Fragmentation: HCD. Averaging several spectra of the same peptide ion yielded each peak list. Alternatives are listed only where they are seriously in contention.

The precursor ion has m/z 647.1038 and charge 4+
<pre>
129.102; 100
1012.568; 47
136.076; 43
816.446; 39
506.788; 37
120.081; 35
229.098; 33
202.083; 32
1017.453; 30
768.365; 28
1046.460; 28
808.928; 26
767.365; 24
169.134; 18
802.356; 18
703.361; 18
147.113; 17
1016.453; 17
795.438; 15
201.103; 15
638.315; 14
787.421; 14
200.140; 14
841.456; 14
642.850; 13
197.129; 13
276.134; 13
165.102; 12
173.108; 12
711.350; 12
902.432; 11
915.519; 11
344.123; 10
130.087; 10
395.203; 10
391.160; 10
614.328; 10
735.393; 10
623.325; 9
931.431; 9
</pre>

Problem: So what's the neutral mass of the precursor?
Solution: First m/z − 1.00728, then × 4: 2584.386 Da.

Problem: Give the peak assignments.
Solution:
147.113	y(1) +K
703.361	y(6)
816.446	y(7) +L
915.519	y(8) +V
1012.568	y(9) +P
506.788	y(9)^2
735.393	y(13)^2
808.928	y(14)^2 +F
795.438	y(21)^3
202.083	b(2) +SN
614.328	b(6)
841.456	b(8) +NL
623.325	b(11)^2 +KFE
787.421	b(14)^2 +EAK
129.102	y(1)-H2O
130.087	y(1)-NH3
200.140	y(2)-H2O
711.350	b(7)-NH3
642.850	p-NH3^4
169.134	int. PV-CO
197.129	int. PV
120.081	immonium F

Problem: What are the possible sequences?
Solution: {"SNANKVNLKFEEAKPVLEDQLAK": 0.99}

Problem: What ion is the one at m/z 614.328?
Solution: m/z 614.328 is identified as b(6), representing the first 6 residues (SNANKV), charge 1+.

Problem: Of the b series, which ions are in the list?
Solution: b2, b6, b8, b11 and b14.